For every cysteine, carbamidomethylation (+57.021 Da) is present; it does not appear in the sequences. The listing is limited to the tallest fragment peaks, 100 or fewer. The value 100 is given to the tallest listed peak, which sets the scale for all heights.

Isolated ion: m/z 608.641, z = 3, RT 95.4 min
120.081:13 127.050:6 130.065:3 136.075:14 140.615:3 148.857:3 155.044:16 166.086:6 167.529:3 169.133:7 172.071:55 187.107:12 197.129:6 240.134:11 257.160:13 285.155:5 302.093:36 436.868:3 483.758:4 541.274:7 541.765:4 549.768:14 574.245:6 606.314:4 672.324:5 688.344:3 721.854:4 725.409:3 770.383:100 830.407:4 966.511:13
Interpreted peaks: 166.086 is y1 +F | 966.511 is y7 | 483.758 is y7(2+) | 541.274 is y8(2+) +D | 672.324 is y10(2+) +FD | 721.854 is y11(2+) +V | 770.383 is y12(2+) +P | 172.071 is b2 +GN | 285.155 is b3 +I | 155.044 is b2-17 | 257.160 is a3 | 169.133 is int(PV-28) | 197.129 is int(PV) | 574.245 is int(PVFDD) | 120.081 is imm(F) | 136.075 is imm(Y)
Best match: GNIPVFDDRRPDLYF
Certainty: 99%
Could also be: none close
Modified residues: none
Calculated monoisotopic mass: 1822.9002 Da
Intensity explained: 71%
From protein: Carbon-nitrogen hydrolase (BSQ49_01845, A0A3Q8C8N7)
Taxon: Liquorilactobacillus hordei
Order taken from the database: G1-N2, F6-D7, R9-Y14

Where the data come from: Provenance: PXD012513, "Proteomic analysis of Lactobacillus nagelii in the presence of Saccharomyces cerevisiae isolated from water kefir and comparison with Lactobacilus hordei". Conditions of this sample: organism: Liquorilactobacillus hordei; strain: TMW 1.1822; material: whole culture cells; treatment: none (single culture); time: 10 hour; medium: water kefir medium. Enzyme used for proteolysis: trypsin. Data were collected with HCD fragmentation on Q Exactive HF.